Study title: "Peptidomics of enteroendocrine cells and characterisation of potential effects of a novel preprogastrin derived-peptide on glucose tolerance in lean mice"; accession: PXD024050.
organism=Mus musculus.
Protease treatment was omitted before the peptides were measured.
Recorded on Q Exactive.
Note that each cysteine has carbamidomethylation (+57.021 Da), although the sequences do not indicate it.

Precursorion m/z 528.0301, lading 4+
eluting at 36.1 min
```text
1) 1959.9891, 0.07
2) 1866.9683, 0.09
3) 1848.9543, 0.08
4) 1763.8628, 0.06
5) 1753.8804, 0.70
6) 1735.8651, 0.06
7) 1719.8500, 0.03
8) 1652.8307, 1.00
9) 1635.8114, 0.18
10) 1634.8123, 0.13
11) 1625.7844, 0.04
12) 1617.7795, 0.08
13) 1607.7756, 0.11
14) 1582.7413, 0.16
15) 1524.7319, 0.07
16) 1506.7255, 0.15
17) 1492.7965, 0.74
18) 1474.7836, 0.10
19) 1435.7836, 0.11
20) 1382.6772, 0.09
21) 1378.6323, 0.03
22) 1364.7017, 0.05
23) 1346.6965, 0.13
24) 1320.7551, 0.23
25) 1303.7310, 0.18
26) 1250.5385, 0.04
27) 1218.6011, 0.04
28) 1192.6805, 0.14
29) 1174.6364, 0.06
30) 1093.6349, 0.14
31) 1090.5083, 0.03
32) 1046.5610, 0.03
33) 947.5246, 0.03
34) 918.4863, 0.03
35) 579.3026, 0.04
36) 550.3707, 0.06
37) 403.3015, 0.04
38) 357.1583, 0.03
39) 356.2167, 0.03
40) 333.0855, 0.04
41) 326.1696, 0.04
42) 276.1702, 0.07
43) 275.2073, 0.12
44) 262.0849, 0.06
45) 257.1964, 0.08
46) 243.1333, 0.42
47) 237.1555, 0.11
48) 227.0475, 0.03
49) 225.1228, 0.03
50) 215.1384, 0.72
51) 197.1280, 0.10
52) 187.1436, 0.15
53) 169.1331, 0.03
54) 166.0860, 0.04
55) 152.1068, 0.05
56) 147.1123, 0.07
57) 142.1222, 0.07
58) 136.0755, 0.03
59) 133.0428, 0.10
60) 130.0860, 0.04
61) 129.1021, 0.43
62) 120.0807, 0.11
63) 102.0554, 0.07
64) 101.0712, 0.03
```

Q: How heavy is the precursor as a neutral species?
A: 2108.091 Da [(m/z − 1.00728) × 4].

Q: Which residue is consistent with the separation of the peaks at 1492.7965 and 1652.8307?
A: A residue mass of 160.0306, that of cysteine (C) with carbamidomethylation, matches the observed gap of 160.0342.

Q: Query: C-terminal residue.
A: K (lysine).

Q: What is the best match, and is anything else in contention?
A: {"LELTCGDQVCRQVFKKK": 0.99}

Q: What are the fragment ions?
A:
m/z 101.0712: imm(Q)
m/z 102.0554: imm(E)
m/z 120.0807: imm(F)
m/z 129.1021: y1-H2O
m/z 130.0860: y1-NH3
m/z 133.0428: imm(C(cam))
m/z 147.1123: y1
m/z 215.1384: a2
m/z 225.1228: b2-H2O
m/z 243.1333: b2
m/z 257.1964: y2-H2O
m/z 262.0849: int(TC)
m/z 275.2073: y2
m/z 276.1702: int(FK)
m/z 333.0855: int(CGD)
m/z 356.2167: b3
m/z 403.3015: y3
m/z 550.3707: y4
m/z 1093.6349: y8
m/z 1303.7310: y10-NH3
m/z 1320.7551: y10
m/z 1435.7836: y11
m/z 1474.7836: y12-H2O
m/z 1492.7965: y12
m/z 1634.8123: y13-H2O
m/z 1635.8114: y13-NH3
m/z 1652.8307: y13
m/z 1735.8651: y14-H2O
m/z 1753.8804: y14
m/z 1848.9543: y15-H2O
m/z 1866.9683: y15